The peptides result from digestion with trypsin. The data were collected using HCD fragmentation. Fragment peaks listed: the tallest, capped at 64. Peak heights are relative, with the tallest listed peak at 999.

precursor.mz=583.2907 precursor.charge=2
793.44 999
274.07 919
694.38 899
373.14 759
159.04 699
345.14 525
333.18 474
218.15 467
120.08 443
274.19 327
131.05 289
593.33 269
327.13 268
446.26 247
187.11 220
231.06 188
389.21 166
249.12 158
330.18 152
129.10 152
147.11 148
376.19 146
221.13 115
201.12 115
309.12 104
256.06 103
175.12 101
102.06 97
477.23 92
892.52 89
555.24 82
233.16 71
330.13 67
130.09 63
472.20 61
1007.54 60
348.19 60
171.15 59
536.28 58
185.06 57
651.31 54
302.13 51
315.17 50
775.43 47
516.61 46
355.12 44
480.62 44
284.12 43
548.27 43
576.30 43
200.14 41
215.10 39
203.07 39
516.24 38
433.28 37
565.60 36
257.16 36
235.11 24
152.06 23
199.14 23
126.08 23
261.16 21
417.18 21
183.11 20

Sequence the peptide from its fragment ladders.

Precursor: m/z 583.2907; charge: 2+; neutral mass: 1164.567 Da.

y ions: C-terminus first, starting mass water plus a proton (19.018):
y1 147.11: +128.09 = K
y2 218.15: +71.04 = A
y3 333.18: +115.03 = D
y4 446.26: +113.08 = L/I
y5 593.33: +147.07 = F
y6 694.38: +101.05 = T
y7 793.44: +99.06 = V
y8 892.52: +99.08 = V
y9 1007.54: +115.02 = D
From: last y ion; to: whole peptide (MH+); difference: 158.03 = D with the terminal +43.01

The b-ion series, read from the N-terminus, with a start of 1.007 (one proton):
b1 159.04: +158.03 = D with the terminal +43.01
b2 274.07: +115.03 = D
b3 373.14: +99.07 = V
b4 472.20: +99.06 = V

Peptide: [+43.0058]-DDVVTFIDAK | calculated mass: 1164.566 Da. The mass differences alone cannot distinguish L from I.

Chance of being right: 99%
Peak identities:
  793.44 y7
  274.07 b2
  694.38 y6
  373.14 b3
  159.04 b1
  345.14 a3
  333.18 y3
  218.15 y2
  120.08 imm F
  131.05 a1
  593.33 y5
  446.26 y4
  187.11 internal DV-CO
  249.12 internal TF
  330.18 internal VTF-H2O
  129.10 y1-H2O
  147.11 y1
  376.19 internal FID
  221.13 internal TF-CO
  201.12 y2-NH3
  256.06 b2-H2O
  477.23 internal TFID
  892.52 y8
  555.24 b5-H2O
  233.16 internal FI-CO
  130.09 y1-NH3
  472.20 b4
  1007.54 y9
  348.19 internal VTF
  171.15 internal VV-CO
  315.17 y3-H2O
  775.43 y7-H2O
  355.12 b3-H2O
  576.30 y5-NH3
  200.14 y2-H2O
  215.10 internal DV
  199.14 internal VV
  261.16 internal FI